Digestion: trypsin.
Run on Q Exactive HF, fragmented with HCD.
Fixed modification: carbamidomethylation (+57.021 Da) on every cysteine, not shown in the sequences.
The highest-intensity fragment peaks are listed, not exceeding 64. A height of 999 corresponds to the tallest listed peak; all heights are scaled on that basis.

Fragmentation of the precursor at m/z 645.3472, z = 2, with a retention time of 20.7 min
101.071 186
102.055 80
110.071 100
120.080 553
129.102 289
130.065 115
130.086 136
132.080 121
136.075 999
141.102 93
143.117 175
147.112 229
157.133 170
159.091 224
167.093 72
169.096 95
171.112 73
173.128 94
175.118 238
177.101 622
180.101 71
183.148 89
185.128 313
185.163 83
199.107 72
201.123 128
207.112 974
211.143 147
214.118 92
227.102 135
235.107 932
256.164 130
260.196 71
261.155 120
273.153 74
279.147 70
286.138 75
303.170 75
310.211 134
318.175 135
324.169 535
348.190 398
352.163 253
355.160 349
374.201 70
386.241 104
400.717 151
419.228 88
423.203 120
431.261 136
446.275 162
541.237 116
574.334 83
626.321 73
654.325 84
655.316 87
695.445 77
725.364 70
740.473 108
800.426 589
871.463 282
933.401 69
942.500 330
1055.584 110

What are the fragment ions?
m/z 147.112: y1 +K
m/z 260.196: y2 +L
m/z 446.275: y3 +W
m/z 574.334: y4 +Q
m/z 800.426: y6 +PE
m/z 400.717: y6^2+
m/z 871.463: y7 +A
m/z 942.500: y8 +A
m/z 1055.584: y9 +L
m/z 235.107: b2 +AY
m/z 348.190: b3 +L
m/z 419.228: b4 +A
m/z 129.102: y1-H2O
m/z 130.086: y1-NH3
m/z 207.112: a2
m/z 141.102: int AP-CO
m/z 157.133: int LA-CO
m/z 169.096: int AP
m/z 185.128: int LA
m/z 199.107: int PE-CO
m/z 227.102: int PE
m/z 256.164: int LAA
m/z 355.160: int PEQ
m/z 541.237: int PEQW
m/z 654.325: int PEQWL
m/z 101.071: immonium Q
m/z 102.055: immonium E
m/z 136.075: immonium Y
m/z 159.091: immonium W

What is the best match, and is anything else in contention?
AYLAAPEQWLK
Confidence: very strong

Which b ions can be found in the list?
b2, b3 and b4.

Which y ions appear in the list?
y1, y2, y3, y4, y6, y7, y8 and y9.

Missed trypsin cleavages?
Missed sites: 0.

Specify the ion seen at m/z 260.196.
The ion observed at m/z 260.196 is y2. It represents the last 2 residues (LK), charge 1+.